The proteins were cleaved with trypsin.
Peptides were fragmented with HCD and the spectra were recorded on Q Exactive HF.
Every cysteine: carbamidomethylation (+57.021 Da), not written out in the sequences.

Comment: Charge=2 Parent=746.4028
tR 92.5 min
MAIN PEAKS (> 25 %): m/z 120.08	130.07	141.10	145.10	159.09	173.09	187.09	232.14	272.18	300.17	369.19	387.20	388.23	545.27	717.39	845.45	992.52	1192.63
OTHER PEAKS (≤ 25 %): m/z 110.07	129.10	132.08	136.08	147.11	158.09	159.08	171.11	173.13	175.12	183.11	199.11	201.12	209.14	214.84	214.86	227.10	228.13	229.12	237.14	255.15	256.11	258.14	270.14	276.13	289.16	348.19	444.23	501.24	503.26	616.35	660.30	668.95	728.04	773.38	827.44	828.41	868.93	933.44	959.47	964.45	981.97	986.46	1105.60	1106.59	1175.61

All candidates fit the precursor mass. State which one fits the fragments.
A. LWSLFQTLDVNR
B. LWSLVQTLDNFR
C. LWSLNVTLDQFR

A, LWSLFQTLDVNR. The b and y ion matches total 12 for A, 6 for B and 6 for C.

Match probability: 99%
Fragment annotation: 120.08 (immonium F), 158.09 (y1-NH3), 159.09 (immonium W), 173.13 (int SL-CO), 175.12 (y1), 183.11 (int SL-H2O), 201.12 (int SL), 229.12 (int LD), 272.18 (a2), 276.13 (int FQ), 289.16 (y2), 300.17 (b2), 348.19 (int SLF), 369.19 (b3-H2O), 387.20 (b3), 388.23 (y3), 503.26 (y4), 616.35 (y5), 717.39 (y6), 827.44 (y7-H2O), 828.41 (y7-NH3), 845.45 (y7), 992.52 (y8), 1105.60 (y9), 1175.61 (y10-NH3), 1192.63 (y10)